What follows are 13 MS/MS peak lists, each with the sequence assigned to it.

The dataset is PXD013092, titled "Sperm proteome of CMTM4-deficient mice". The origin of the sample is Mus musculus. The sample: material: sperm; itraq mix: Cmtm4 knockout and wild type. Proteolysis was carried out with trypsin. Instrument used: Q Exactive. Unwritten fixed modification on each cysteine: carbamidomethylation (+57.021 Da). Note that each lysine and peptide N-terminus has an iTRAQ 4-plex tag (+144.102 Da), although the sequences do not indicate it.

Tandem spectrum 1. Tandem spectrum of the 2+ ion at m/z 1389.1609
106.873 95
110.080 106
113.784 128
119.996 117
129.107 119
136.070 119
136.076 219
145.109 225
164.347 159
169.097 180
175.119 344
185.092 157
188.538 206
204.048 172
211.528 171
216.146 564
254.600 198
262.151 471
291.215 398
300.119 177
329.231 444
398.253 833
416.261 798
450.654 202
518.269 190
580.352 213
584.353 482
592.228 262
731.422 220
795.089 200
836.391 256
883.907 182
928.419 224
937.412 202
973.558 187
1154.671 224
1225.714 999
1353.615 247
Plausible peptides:
#1 ALSPAFELSQWSSTEYSTWAESR (probable, 90%)
Theoretical neutral mass: 2776.3102 Da; Precursor neutral mass: 2776.307 Da; Order taken from the database: P4-A5, E7-Y16, S17-E21
Annotated peaks:
136.08 → Imm-Y
145.11 → cleaved tag
169.10 → int(PA)
175.12 → y1
185.09 → int(SP)
216.15 → b1
262.15 → y2
329.23 → b2
398.25 → b3-H2O
416.26 → b3
584.35 → b5
731.42 → b6
836.39 → y7

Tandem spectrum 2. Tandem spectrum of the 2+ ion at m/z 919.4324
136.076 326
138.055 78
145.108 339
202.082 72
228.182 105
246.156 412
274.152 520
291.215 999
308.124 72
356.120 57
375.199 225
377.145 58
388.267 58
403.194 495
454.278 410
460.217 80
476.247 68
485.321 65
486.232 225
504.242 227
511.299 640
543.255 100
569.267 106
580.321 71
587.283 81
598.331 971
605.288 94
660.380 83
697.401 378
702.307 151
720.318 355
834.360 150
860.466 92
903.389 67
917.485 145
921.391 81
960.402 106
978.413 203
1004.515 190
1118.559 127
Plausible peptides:
#1 EETTDNSGYVSGYK (probable, 90%)
Theoretical neutral mass: 1836.8621 Da; Precursor neutral mass: 1836.850 Da; Order taken from the database: none
Annotated peaks:
136.08 → Imm-Y
145.11 → cleaved tag
202.08 → int(NS)
246.16 → a1
274.15 → b1
291.22 → y1
308.12 → int(SGY)
375.20 → a2
403.19 → b2
454.28 → y2
476.25 → a3
486.23 → b3-H2O
504.24 → b3
511.30 → y3
580.32 → y4-H2O
587.28 → b4-H2O
598.33 → y4
605.29 → b4
697.40 → y5
702.31 → b5-H2O
720.32 → b5
834.36 → b6
860.47 → y6
903.39 → b7-H2O
917.49 → y7
921.39 → b7
960.40 → b8-H2O
978.41 → b8
1004.52 → y8
1118.56 → y9

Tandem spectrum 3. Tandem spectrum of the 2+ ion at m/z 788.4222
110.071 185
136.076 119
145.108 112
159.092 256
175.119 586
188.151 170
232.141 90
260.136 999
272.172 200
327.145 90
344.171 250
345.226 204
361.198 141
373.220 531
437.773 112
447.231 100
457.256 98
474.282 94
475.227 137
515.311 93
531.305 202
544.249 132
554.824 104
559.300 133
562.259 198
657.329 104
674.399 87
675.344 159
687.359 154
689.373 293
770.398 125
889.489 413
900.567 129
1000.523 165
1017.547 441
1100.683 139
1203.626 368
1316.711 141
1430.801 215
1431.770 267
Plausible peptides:
#1 DIWQTVGSALWR (secure, 99%)
Theoretical neutral mass: 1574.8327 Da; Precursor neutral mass: 1574.830 Da; Order taken from the database: T5-V6, G7-A9
Annotated peaks:
145.11 → cleaved tag
159.09 → Imm-W
175.12 → y1
232.14 → a1
260.14 → b1
344.17 → y2-NH3
345.23 → a2
361.20 → y2
373.22 → b2
457.26 → y3-NH3
474.28 → y3
531.31 → a3
559.30 → b3
687.36 → b4
689.37 → y6
770.40 → b5-H2O
889.49 → y8
1000.52 → y9-NH3
1017.55 → y9
1203.63 → y10
1316.71 → y11

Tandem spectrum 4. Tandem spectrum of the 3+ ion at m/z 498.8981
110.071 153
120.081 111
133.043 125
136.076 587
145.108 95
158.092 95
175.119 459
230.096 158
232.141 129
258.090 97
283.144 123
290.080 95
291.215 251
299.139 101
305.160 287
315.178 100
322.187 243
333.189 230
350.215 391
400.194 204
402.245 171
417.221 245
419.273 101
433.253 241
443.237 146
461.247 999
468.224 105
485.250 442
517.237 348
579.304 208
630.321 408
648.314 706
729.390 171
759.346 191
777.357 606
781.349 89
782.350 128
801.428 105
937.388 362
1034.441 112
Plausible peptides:
#1 STQPCEYYFR (secure, 99%)
Theoretical neutral mass: 1493.6731 Da; Precursor neutral mass: 1493.672 Da; Order taken from the database: none
Annotated peaks:
120.08 → Imm-F
133.04 → Imm-C(cam)
136.08 → Imm-Y
145.11 → cleaved tag
158.09 → y1-NH3
175.12 → y1
230.10 → int(PC-CO)
232.14 → b1
258.09 → int(PC)
290.08 → int(CE)
305.16 → y2-NH3
315.18 → b2-H2O
322.19 → y2
333.19 → b2
433.25 → a3
443.24 → b3-H2O
461.25 → b3
468.22 → y3-NH3
485.25 → y3
648.31 → y4
759.35 → y5-H2O
777.36 → y5
937.39 → y6
1034.44 → y7

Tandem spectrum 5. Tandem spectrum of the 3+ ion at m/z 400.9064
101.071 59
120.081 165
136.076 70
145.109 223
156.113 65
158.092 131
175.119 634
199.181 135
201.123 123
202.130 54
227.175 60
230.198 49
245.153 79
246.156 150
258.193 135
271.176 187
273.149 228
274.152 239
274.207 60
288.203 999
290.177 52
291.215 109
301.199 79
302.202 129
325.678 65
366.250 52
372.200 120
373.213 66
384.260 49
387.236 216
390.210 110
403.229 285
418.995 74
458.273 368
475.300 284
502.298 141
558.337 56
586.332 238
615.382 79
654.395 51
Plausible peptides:
#1 LEAQLVDLR (secure, 99%)
Theoretical neutral mass: 1199.6996 Da; Precursor neutral mass: 1199.697 Da; Order taken from the database: none
Annotated peaks:
101.07 → Imm-Q
145.11 → cleaved tag
158.09 → y1-NH3
175.12 → y1
230.20 → a1
258.19 → b1
271.18 → y2-NH3
288.20 → y2
387.24 → b2
403.23 → y3
458.27 → b3
502.30 → y4
558.34 → a4
586.33 → b4
615.38 → y5

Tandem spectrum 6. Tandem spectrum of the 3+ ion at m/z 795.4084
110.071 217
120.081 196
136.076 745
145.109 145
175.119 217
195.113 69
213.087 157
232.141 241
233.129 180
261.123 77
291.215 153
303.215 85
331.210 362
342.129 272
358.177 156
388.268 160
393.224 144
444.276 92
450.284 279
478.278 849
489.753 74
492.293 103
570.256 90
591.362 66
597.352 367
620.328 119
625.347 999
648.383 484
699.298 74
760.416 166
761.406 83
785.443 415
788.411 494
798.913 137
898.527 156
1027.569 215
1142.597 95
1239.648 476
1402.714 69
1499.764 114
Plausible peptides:
#1 SVFFYPPYPDEIHGVFAVR (secure, 99%)
Theoretical neutral mass: 2383.2123 Da; Precursor neutral mass: 2383.203 Da; Order taken from the database: F16-V18
Annotated peaks:
110.07 → Imm-H
120.08 → Imm-F
136.08 → Imm-Y
145.11 → cleaved tag
175.12 → y1
195.11 → int(PP)
213.09 → int(PD)
232.14 → b1
233.13 → int(YP-CO)
261.12 → int(YP)
303.22 → a2
331.21 → b2
342.13 → int(PDE)
358.18 → int(YPP)
393.22 → y7++
450.28 → a3
478.28 → b3
492.29 → y4
570.26 → int(PPYPD)
591.36 → y5
597.35 → a4
620.33 → y11++
625.35 → b4
648.38 → y6
699.30 → int(PPYPDE)
760.42 → a5
785.44 → y7
788.41 → b5
798.91 → y14++
898.53 → y8
1027.57 → y9
1142.60 → y10
1239.65 → y11
1402.71 → y12
1499.76 → y13

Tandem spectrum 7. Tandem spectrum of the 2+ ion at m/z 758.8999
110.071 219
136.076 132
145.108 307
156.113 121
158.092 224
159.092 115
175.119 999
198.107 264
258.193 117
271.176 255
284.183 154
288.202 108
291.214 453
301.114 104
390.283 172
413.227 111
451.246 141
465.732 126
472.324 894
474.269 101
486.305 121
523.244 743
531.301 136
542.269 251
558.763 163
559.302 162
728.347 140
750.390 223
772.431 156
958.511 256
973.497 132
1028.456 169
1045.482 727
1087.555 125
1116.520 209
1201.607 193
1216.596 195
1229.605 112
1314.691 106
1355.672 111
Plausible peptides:
#1 REEWANDALLR (secure, 99%)
Theoretical neutral mass: 1515.7916 Da; Precursor neutral mass: 1515.785 Da; Order taken from the database: A5-N6
Annotated peaks:
145.11 → cleaved tag
158.09 → y1-NH3
159.09 → Imm-W
175.12 → y1
271.18 → y2-NH3
288.20 → y2
301.11 → int(AND)
413.23 → b2-NH3
465.73 → b6++
472.32 → y4
523.24 → b7++
531.30 → a3
542.27 → b3-NH3
558.76 → b8++
728.35 → b4-NH3
750.39 → parent-NH3++
772.43 → y7
958.51 → y8
1028.46 → b7-NH3
1045.48 → b7
1087.56 → y9
1116.52 → b8
1201.61 → a9
1216.60 → y10
1229.61 → b9

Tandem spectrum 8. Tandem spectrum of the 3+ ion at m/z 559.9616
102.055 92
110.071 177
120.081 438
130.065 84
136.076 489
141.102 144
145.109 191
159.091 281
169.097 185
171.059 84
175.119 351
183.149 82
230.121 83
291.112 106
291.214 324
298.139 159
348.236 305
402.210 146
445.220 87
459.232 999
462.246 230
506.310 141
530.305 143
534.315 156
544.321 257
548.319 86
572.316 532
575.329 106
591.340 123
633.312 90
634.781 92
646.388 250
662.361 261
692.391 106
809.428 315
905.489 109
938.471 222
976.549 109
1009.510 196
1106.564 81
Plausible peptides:
#1 GEAGIPAEFSIWTR (secure, 99%)
Theoretical neutral mass: 1676.8644 Da; Precursor neutral mass: 1676.863 Da; Order taken from the database: G1-A3, W12-T13
Annotated peaks:
102.06 → Imm-E
120.08 → Imm-F
141.10 → int(PA-CO)
145.11 → cleaved tag
159.09 → Imm-W
169.10 → int(PA)
175.12 → y1
298.14 → int(PAE)
402.21 → b3
445.22 → y3-NH3
459.23 → b4
462.25 → y3
544.32 → a5
572.32 → b5
575.33 → y4
662.36 → y5
809.43 → y6
938.47 → y7
1009.51 → y8
1106.56 → y9

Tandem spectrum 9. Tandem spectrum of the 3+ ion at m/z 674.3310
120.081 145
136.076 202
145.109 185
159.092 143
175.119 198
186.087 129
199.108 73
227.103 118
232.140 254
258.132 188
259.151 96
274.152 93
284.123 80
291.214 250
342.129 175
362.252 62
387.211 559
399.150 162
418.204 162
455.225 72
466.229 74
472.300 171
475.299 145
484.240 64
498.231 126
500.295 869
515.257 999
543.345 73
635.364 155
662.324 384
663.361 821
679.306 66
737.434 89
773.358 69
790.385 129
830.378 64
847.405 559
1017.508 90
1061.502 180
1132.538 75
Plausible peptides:
#1 NQIYPEDGLGQFPGEGR (secure, 99%)
Theoretical neutral mass: 2019.9772 Da; Precursor neutral mass: 2019.971 Da; Order taken from the database: P5-E6, G14-E15
Annotated peaks:
120.08 → Imm-F
136.08 → Imm-Y
145.11 → cleaved tag
175.12 → y1
186.09 → int(GQ)
199.11 → int(PE-CO)
227.10 → int(PE)
232.14 → y2
258.13 → y5++
259.15 → b1
284.12 → int(PGE)
342.13 → int(PED)
387.21 → b2
399.15 → int(PEDG)
418.20 → y4
472.30 → a3
498.23 → y5-NH3
500.30 → b3
515.26 → y5
635.36 → a4
662.32 → y6
663.36 → b4
773.36 → y7-NH3
790.39 → y7
830.38 → y8-NH3
847.41 → y8
1017.51 → y10
1061.50 → b8
1132.54 → y11

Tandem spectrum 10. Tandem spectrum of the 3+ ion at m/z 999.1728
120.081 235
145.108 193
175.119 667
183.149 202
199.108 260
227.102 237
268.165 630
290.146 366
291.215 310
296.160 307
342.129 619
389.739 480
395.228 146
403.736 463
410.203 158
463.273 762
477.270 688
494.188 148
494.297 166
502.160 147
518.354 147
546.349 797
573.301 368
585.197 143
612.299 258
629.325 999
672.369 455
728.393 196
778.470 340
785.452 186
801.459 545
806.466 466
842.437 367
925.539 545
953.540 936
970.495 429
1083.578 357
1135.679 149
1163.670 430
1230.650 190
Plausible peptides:
#1 EKPYFPIPEDCTFIQNVPLEDR (secure, 99%)
Theoretical neutral mass: 2994.5041 Da; Precursor neutral mass: 2994.497 Da; Order taken from the database: E1-K2, P3-Y4, P6-I7, P8-T12, P18-E20
Annotated peaks:
120.08 → Imm-F
145.11 → cleaved tag
175.12 → y1
199.11 → int(PE-CO)
227.10 → int(PE)
290.15 → y2
342.13 → int(PED)
403.74 → b4++
477.27 → b5++
502.16 → int(PEDC)
518.35 → a2
546.35 → b2
612.30 → y5-NH3
629.33 → y5
728.39 → y6
778.47 → a4
806.47 → b4
842.44 → y7
925.54 → a5
953.54 → b5
970.50 → y8
1083.58 → y9
1135.68 → a7
1163.67 → b7
1230.65 → y10

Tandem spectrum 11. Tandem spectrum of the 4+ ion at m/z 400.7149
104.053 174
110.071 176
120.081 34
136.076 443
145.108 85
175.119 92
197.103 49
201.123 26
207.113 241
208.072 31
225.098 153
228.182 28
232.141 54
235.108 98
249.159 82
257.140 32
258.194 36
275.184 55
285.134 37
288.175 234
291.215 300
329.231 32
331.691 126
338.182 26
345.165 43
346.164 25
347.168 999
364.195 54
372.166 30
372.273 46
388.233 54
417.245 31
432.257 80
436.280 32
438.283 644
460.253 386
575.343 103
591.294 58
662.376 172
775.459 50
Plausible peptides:
#1 SDIMAYLSHFK (secure, 99%)
Theoretical neutral mass: 1598.8370 Da; Precursor neutral mass: 1598.830 Da; Order taken from the database: A5-Y6
Annotated peaks:
104.05 → Imm-M
110.07 → Imm-H
120.08 → Imm-F
136.08 → Imm-Y
145.11 → cleaved tag
197.10 → int(SH-CO)
201.12 → int(LS)
207.11 → int(AY-CO)
225.10 → int(SH)
232.14 → b1
235.11 → int(AY)
257.14 → int(HF-CO)
285.13 → int(HF)
288.18 → y3++
291.22 → y1
331.69 → y4++
338.18 → int(LSH)
347.17 → b2
372.17 → int(SHF)
388.23 → y5++
432.26 → a3
438.28 → y2
460.25 → b3
575.34 → y3
591.29 → b4
662.38 → y4
775.46 → y5

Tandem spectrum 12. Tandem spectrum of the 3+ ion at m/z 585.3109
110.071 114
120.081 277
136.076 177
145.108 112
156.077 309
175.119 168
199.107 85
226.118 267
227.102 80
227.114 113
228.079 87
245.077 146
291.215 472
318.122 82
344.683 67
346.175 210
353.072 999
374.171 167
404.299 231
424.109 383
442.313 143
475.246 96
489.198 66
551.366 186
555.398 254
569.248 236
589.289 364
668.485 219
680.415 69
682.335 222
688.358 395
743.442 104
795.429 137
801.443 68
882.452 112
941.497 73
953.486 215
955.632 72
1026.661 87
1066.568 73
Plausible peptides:
#1 AVCNVIASLLYACR (secure, 99%)
Theoretical neutral mass: 1752.9137 Da; Precursor neutral mass: 1752.911 Da; Order taken from the database: A1-C3, S8-L9, Y11-C13
Annotated peaks:
136.08 → Imm-Y
145.11 → cleaved tag
175.12 → y1
318.12 → y2-NH3
475.25 → b3
569.25 → y4
589.29 → b4
682.34 → y5
688.36 → b5
801.44 → b6
882.45 → y7
941.50 → b8-H2O
953.49 → y8
1066.57 → y9

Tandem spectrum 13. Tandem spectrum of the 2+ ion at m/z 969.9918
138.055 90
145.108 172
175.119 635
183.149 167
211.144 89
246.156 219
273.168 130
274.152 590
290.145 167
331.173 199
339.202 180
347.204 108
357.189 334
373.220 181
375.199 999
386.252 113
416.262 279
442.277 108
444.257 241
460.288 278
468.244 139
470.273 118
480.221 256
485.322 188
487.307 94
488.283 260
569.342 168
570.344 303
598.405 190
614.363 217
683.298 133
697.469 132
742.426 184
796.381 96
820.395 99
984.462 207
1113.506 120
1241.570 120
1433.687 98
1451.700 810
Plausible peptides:
#1 ETIPLQESTLYTEDR (secure, 99%)
Theoretical neutral mass: 1937.9704 Da; Precursor neutral mass: 1937.969 Da; Order taken from the database: P4-L5, S8-T9, Y11-E13
Annotated peaks:
145.11 → cleaved tag
175.12 → y1
183.15 → int(IP-CO)
211.14 → int(IP)
246.16 → a1
274.15 → b1
290.15 → y2
339.20 → int(PLQ)
347.20 → a2
357.19 → b2-H2O
375.20 → b2
460.29 → a3
468.24 → int(PLQE)
470.27 → b3-H2O
488.28 → b3
683.30 → y5
796.38 → y6
984.46 → y8
1113.51 → y9
1241.57 → y10
1433.69 → y12-H2O
1451.70 → y12